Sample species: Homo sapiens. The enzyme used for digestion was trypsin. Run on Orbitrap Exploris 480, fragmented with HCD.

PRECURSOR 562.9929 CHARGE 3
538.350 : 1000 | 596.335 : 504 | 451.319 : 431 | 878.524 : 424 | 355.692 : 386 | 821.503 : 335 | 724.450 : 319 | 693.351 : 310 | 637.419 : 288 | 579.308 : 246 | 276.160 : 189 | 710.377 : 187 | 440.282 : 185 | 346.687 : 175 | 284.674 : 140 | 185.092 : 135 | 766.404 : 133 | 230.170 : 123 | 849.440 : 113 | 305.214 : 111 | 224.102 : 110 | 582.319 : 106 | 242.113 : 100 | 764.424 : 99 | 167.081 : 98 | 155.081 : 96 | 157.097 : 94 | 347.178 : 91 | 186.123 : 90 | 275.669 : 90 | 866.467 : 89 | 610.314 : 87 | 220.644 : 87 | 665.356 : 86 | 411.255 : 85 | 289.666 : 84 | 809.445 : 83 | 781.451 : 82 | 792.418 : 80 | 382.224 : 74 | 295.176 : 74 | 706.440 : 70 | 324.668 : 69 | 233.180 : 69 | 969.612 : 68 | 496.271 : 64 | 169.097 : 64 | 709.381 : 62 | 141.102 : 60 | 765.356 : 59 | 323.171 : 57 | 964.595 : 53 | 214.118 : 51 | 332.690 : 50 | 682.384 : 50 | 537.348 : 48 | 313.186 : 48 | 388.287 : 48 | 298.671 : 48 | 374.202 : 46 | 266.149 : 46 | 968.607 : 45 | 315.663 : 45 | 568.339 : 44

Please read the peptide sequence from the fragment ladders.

The neutral mass of the precursor (m/z 562.9929, 3+) is 1685.957 Da.

Take water plus a proton (19.018) as the start and read the y series from the C-terminus:
y1 451.319: +432.301 = K(+304.21)
y2 538.350: +87.031 = S
y3 637.419: +99.069 = V
y4 724.450: +87.031 = S
y5 821.503: +97.053 = P
y6 878.524: +57.021 = G
MH+ exceeds the last y ion by 808.44, corresponding to residues left unassigned

Starting from a proton (1.007), the b series reads from the N-terminus:
b2 596.335: +595.328 = a gap that may be Q + Y, after taking off the terminal +304.21 (this step gives no order)
b3 710.377: +114.042 = N
b4 809.445: +99.068 = V
b5 866.467: +57.022 = G

Together the steps give [595.328 Da]NVGPSVSK[TMTpro], with each open stretch written as its mass.

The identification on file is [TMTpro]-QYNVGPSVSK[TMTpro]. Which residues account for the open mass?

[TMTpro]-QY weighs 595.329, for the gap of 595.328.
Calculated mass 1685.960 Da; observed 1685.957 Da.

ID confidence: 0.99
Fragment annotation:
155.08 → internal GP
157.10 → internal VG
167.08 → internal PS-H2O
185.09 → internal PS
186.12 → internal NV-CO
214.12 → internal NV
224.10 → internal GPS-H2O
242.11 → internal GPS
305.21 → intact tag
411.26 → y5++
451.32 → y1
538.35 → y2
568.34 → a2
579.31 → b2-NH3
596.34 → b2
637.42 → y3
682.38 → a3
693.35 → b3-NH3
706.44 → y4-H2O
710.38 → b3
724.45 → y4
781.45 → a4
792.42 → b4-NH3
809.45 → b4
821.50 → y5
849.44 → b5-NH3
866.47 → b5
878.52 → y6